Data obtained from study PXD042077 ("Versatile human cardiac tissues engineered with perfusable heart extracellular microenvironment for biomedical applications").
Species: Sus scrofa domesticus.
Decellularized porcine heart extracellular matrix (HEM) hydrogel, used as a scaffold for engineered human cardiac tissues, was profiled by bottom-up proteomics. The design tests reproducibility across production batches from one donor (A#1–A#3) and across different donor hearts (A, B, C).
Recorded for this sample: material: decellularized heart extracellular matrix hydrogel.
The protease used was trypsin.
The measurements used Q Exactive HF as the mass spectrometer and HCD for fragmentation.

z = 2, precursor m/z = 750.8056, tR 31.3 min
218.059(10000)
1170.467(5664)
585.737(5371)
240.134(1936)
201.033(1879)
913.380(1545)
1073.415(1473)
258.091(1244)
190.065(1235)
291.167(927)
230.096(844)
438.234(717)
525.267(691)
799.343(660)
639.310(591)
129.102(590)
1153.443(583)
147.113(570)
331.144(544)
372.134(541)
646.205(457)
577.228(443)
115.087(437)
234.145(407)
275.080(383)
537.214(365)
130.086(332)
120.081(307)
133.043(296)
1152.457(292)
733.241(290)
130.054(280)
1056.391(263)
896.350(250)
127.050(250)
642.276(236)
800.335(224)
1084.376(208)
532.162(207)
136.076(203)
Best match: GC[Carbamidomethyl]IPC[Carbamidomethyl]NC[Carbamidomethyl]NSFGSK
P(correct): 0.99
Competing matches: -
Modifications: carbamidomethylation on C2, carbamidomethylation on C5 and carbamidomethylation on C7; Chemical formula: C59H93N19O21S3; Theoretical neutral mass: 1499.5956 Da; Explained intensity: 88%; Bond coverage: 11 of 12; Observed mass: 1499.597 Da
Marked peaks: 218.059 = b2; 1170.467 = y10; 585.737 = y10(2+); 913.380 = y8; 1073.415 = y9; 258.091 = internal PC[Carbamidomethyl]; 190.065 = a2; 291.167 = y3; 230.096 = internal PC[Carbamidomethyl]-CO; 438.234 = y4; 525.267 = y5; 799.343 = y7; 639.310 = y6; 129.102 = y1-H2O; 1153.443 = y10-NH3; 147.113 = y1; 331.144 = b3; 372.134 = internal PC[Carbamidomethyl]N; 646.205 = internal PC[Carbamidomethyl]NC[Carbamidomethyl]N; 577.228 = y10-NH3(2+); 234.145 = y2; 275.080 = internal C[Carbamidomethyl]N; 537.214 = y9(2+); 130.086 = y1-NH3; 120.081 = F immonium; 133.043 = C(cam) immonium; 1152.457 = y10-H2O; 733.241 = internal PC[Carbamidomethyl]NC[Carbamidomethyl]NS; 1056.391 = y9-NH3; 896.350 = y8-NH3; 642.276 = y11(2+); 532.162 = internal PC[Carbamidomethyl]NC[Carbamidomethyl]